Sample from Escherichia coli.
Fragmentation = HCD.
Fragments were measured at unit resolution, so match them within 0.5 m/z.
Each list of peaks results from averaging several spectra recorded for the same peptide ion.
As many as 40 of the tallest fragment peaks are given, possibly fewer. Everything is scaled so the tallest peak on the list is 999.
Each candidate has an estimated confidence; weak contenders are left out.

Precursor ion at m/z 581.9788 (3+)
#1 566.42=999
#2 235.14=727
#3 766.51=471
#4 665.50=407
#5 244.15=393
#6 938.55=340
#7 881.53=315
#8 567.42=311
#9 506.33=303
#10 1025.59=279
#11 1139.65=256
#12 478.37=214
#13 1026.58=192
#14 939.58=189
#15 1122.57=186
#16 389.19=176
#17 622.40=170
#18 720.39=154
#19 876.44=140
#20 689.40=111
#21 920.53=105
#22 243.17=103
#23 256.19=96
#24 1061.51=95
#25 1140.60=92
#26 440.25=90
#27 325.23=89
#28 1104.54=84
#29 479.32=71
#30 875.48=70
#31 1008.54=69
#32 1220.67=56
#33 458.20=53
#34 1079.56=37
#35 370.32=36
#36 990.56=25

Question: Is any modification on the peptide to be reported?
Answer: Yes, namely a heavy SILAC label on L13.

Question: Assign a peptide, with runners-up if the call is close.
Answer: VYSGVVNSGDTVL[Label:13C(6)]NSVK
Confidence in the match: almost certain

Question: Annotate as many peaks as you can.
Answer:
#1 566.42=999 y5
#2 235.14=727 a2
#3 766.51=471 y7
#4 665.50=407 y6
#5 244.15=393 unassigned
#6 938.55=340 y9
#7 881.53=315 y8
#8 567.42=311 y5 M+1
#9 506.33=303 b5
#10 1025.59=279 y10
#11 1139.65=256 y11
#12 478.37=214 a5
#13 1026.58=192 y10 M+1
#14 939.58=189 y9 M+1
#15 1122.57=186 y11-NH3
#16 389.19=176 b4-H2O
#17 622.40=170 unassigned
#18 720.39=154 unassigned
#19 876.44=140 unassigned
#20 689.40=111 unassigned
#21 920.53=105 y9-H2O
#22 243.17=103 unassigned
#23 256.19=96 unassigned
#24 1061.51=95 b11-H2O
#25 1140.60=92 y11 M+1
#26 440.25=90 unassigned
#27 325.23=89 unassigned
#28 1104.54=84 unassigned
#29 479.32=71 unassigned
#30 875.48=70 unassigned
#31 1008.54=69 y10-NH3
#32 1220.67=56 y12-H2O
#33 458.20=53 unassigned
#34 1079.56=37 b11
#35 370.32=36 unassigned
#36 990.56=25 unassigned

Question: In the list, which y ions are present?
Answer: y5, y6, y7, y8, y9, y10 and y11.

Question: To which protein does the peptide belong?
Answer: Elongation factor G (fusA, P0A6M8), residues 338 to 354.

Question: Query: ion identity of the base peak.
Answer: m/z 566.42 corresponds to y5, i.e. the last 5 residues (LNSVK), charge 1+.

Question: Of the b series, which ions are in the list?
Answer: b5 and b11.